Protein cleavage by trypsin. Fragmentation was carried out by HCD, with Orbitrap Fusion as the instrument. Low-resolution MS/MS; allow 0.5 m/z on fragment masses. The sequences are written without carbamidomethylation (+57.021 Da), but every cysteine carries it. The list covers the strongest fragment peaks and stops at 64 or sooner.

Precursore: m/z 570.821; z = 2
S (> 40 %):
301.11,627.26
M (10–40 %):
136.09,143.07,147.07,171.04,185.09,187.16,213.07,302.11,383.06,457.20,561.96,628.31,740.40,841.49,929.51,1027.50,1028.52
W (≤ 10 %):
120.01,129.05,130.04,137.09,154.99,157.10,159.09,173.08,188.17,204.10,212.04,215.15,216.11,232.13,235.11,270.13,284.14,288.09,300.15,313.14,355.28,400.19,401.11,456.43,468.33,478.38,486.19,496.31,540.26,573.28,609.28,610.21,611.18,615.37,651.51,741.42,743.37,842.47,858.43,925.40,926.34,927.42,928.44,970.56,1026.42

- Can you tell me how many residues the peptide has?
  The peptide has 12 residues.

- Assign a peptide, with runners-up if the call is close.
  LGETLGLGSTGK(+8.01)
ID confidence: 99%

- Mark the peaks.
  {"a2": 143.07, "y1": 154.99, "b2": 171.04, "y2": 212.04, "b3": 300.15, "y3": 313.14, "b4-H2O": 383.06, "y4": 400.19, "y5": 457.20, "b5-H2O": 496.31, "prec-H2O²⁺": 561.96, "y7-H2O": 609.28, "y7": 627.26, "y7 13C": 628.31, "y8": 740.40, "b8": 741.42, "y9": 841.49, "y9 13C": 842.47, "b10": 929.51, "y10": 970.56, "y11": 1027.50, "y11 13C": 1028.52}

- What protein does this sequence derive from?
  Serine/threonine-protein kinase GIN4 (GIN4, Q12263), residues 21 to 32.

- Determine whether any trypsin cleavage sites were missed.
  Zero missed sites.